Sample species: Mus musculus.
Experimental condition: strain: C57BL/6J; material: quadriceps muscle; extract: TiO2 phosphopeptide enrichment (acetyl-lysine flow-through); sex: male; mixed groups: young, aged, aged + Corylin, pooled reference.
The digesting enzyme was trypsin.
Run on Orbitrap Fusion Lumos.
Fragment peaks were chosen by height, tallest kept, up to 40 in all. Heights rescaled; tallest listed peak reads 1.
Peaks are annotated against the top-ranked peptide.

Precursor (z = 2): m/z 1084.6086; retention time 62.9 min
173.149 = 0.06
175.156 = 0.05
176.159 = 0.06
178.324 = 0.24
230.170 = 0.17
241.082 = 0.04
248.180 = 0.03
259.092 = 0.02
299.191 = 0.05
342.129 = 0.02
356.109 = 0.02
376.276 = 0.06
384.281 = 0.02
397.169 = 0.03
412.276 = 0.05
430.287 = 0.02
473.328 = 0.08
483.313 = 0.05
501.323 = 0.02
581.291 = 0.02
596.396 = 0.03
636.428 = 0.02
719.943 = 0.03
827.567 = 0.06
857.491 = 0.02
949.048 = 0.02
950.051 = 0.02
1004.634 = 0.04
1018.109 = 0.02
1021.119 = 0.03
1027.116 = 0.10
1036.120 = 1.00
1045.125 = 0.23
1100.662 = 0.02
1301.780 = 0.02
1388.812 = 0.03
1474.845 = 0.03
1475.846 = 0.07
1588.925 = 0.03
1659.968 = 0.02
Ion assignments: whole tag 230.170; y1 376.276; b1 397.169; b2-H3PO4 412.276; y2 473.328; b3-H3PO4 483.313; b3 581.291; b4-H3PO4 596.396; y5 827.567; b7-H3PO4 857.491; y8 1100.662; y12 1474.845
Candidate peptides:
- [TMT6plex]-S[Phospho]LAISSSLASDVVRPK[TMT6plex] [99%]
Chemical formula: C86[13C]8H165N22[15N]2O31P
Theoretical neutral mass: 2167.2019 Da
Intensity explained: 21%
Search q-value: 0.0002
Protein: Muscular LMNA-interacting protein (Mlip, Q5FW52)
Precursor neutral mass: 2167.203 Da
Order taken from the database: L2-A3, S5-L8, A9-D11, V12-R14